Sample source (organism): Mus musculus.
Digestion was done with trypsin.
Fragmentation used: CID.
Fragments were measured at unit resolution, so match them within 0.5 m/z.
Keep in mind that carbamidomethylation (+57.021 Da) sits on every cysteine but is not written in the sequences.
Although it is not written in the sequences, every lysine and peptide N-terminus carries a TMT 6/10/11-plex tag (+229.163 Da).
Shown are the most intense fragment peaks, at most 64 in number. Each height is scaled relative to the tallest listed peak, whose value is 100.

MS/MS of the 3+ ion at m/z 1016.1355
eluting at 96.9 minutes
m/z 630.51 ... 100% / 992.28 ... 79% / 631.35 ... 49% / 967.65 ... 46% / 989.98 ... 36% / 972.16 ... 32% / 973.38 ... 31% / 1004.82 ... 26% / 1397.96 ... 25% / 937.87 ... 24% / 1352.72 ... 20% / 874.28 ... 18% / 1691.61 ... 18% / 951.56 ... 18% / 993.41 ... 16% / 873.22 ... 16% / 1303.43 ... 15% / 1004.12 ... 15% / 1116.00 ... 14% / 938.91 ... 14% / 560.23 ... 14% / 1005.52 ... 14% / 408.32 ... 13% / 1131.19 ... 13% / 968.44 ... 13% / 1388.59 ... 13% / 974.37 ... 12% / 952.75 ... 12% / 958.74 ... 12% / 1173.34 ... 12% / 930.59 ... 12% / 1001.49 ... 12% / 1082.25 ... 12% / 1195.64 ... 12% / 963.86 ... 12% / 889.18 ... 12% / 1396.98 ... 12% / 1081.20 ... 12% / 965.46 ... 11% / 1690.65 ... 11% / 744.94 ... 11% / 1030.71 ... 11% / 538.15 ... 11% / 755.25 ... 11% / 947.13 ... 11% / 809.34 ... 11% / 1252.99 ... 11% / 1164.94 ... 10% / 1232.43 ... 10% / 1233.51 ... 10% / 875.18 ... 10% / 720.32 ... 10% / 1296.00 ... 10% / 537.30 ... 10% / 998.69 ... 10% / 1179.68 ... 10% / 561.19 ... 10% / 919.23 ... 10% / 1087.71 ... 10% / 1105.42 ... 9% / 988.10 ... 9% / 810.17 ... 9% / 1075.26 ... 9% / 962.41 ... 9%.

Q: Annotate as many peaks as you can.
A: 408.32: y5 2+, 537.30: y7 2+ or b8-H3PO4 2+, 560.23: y3, 630.51: y9 2+, 744.94: y11 2+, 809.34: y12 2+, 874.28: y13 2+ or b14-H3PO4 2+, 1164.94: y18 2+

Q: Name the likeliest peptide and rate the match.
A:
1. DLFNGLDS(ph)EEENDGEEEVRPSK: 99%